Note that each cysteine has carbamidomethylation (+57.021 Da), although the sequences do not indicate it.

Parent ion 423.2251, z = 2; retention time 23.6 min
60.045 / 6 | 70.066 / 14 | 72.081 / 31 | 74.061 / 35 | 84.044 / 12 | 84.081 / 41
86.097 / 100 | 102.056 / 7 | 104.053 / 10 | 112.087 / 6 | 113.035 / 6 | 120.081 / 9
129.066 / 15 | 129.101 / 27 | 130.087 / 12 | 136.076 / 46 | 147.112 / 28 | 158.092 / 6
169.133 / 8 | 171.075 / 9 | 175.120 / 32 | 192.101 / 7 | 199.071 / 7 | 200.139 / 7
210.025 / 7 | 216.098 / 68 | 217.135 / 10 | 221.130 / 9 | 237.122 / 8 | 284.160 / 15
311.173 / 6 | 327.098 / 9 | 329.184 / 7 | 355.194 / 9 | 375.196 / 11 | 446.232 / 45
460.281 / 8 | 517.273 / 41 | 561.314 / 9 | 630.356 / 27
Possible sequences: {"TNLAAAER": "very high"}
Chemical formula: C34H60N12O13
Calculated mass: 844.4403 Da
Precursor mass error: -5.5 ppm
Intensity explained: 53%
Cleavages seen: 5 of 7
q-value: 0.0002
Source protein: V-type proton ATPase subunit C (VMA5, P31412)
Residues: 157-164
Species: Saccharomyces cerevisiae
Order not shown by the fragments: T1-N2, A6-E7
Matched peaks:
- y1, 175.120
- y3, 375.196
- y4, 446.232
- y5, 517.273
- y6, 630.356
- b2, 216.098
- b3, 329.184
- y1-NH3, 158.092
- b2-NH3, 199.071
- b3-H2O, 311.173
- a1, 74.061
- imm. E-H2O, 84.044
- imm. L/I, 86.097
- imm. E, 102.056
- imm. R-NH3, 112.087

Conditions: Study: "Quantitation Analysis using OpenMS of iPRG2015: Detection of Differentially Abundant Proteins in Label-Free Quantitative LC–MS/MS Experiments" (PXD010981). Organism of origin: Saccharomyces cerevisiae. Conditions of this sample: strain: S288c (ATCC 204508); material: tryptic digest of whole cells with spiked-in protein digests; spike-in mixture: sample 1. The enzyme used for digestion was trypsin. Fragmentation was carried out by HCD, with Q Exactive as the instrument.